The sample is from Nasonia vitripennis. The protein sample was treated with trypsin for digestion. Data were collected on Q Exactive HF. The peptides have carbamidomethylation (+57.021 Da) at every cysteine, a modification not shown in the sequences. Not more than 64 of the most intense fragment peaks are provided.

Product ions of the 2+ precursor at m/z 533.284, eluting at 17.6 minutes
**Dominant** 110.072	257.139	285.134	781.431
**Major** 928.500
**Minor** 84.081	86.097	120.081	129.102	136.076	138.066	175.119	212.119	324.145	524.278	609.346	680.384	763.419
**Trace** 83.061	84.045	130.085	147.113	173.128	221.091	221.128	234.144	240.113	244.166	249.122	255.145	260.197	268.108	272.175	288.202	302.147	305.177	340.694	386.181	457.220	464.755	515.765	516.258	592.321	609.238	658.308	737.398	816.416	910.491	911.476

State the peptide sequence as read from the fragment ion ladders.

In neutral form, the 2+ precursor at m/z 533.284 has a mass of 1064.553 Da.

y series, C-terminal residue first, counted from water plus a proton (19.018):
y1 175.119: +156.101 = R
y2 288.202: +113.083 = L/I
y ion 609.346: +321.144 = residues left unassigned
y ion 680.384: +71.038 = A
y ion 781.431: +101.047 = T
y ion 928.500: +147.069 = F
Beyond the last y ion, up to the whole peptide (MH+): 137.06 = H

b series, read from the N-terminus, beginning at a proton (1.007):
b2 285.134: +284.127 = perhaps F + H (order unknown)
b3 386.181: +101.047 = T
b4 457.220: +71.039 = A

Together the steps give HFTA[gap 321.144]LR, with each open stretch written as its mass. L is written for L/I.

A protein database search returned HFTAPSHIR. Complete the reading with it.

- PSH: calculated 321.144, observed 321.144
Calculated mass 1064.552 Da; observed 1064.553 Da.

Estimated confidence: 0.99
Fragment annotation:
175.119	y1
288.202	y2
609.346	y5
305.177	y5^2
680.384	y6
340.694	y6^2
781.431	y7
928.500	y8
464.755	y8^2
285.134	b2
386.181	b3
457.220	b4
592.321	y5-17
763.419	y7-18
910.491	y8-18
911.476	y8-17
257.139	a2
524.278	precursor-18^2
221.128	FT-28 internal
249.122	FT internal
86.097	Imm-L/I
110.072	Imm-H
120.081	Imm-F